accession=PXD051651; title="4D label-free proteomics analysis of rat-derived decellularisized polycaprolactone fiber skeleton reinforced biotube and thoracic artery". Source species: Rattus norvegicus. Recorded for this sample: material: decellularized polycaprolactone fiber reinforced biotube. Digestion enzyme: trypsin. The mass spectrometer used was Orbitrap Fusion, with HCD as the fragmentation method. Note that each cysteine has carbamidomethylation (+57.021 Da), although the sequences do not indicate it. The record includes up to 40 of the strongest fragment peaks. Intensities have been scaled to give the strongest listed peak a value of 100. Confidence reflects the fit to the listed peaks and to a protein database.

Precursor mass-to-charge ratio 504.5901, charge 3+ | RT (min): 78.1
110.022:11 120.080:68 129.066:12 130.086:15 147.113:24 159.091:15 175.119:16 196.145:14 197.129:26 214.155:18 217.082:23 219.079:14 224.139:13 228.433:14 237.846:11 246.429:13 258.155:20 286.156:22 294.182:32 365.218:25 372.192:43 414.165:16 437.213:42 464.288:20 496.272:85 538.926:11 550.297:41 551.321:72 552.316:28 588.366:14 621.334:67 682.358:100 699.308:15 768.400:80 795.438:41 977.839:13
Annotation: y1 at 147.113, y2 at 294.182, y3 at 365.218, y4 at 464.288, y5 at 551.321, y6 at 682.358, y7 at 795.438, b2 at 286.156, y1-NH3 at 130.086, b6-H2O at 699.308, int SE at 217.082, int MS at 219.079, immonium F at 120.080, immonium W at 159.091
Ranking:
- WVSESQIMSVAFK: very strong
Mods: none; Chemical formula: C69H106N16O20S; Calculated monoisotopic mass: 1510.7490 Da; Precursor error: -0.4 ppm; Intensity explained: 44%; Bonds covered: 8 of 12; Measured neutral mass: 1510.748 Da